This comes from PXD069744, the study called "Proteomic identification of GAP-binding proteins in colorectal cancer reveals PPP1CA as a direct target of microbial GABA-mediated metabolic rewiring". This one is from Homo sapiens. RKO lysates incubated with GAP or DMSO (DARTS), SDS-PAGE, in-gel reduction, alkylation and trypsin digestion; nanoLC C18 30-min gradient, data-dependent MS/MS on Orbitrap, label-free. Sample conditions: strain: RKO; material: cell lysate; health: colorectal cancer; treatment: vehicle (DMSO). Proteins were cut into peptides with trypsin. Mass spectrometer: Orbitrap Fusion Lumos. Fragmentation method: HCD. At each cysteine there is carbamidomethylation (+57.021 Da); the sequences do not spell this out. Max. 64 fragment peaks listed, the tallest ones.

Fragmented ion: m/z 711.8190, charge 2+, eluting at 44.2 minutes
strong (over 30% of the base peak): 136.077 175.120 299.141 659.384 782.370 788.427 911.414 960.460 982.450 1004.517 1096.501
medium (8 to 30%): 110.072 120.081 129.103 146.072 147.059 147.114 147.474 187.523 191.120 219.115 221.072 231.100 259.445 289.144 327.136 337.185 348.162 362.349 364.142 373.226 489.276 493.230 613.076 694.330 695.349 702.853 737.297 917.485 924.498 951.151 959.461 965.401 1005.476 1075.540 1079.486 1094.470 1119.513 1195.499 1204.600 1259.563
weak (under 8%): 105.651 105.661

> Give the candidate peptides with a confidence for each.
YYNAESYEVER, 0.99

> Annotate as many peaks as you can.
imm. Y (136.077) | y1 (175.120) | a2 (299.141) | b2 (327.136) | y5 (695.349) | y6 (782.370) | y7 (911.414) | y8 (982.450) | y9-NH3 (1079.486) | y9 (1096.501) | y10 (1259.563)

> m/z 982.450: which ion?
Assignment for m/z 982.450: y8, i.e. the last 8 residues (AESYEVER), charge 1+.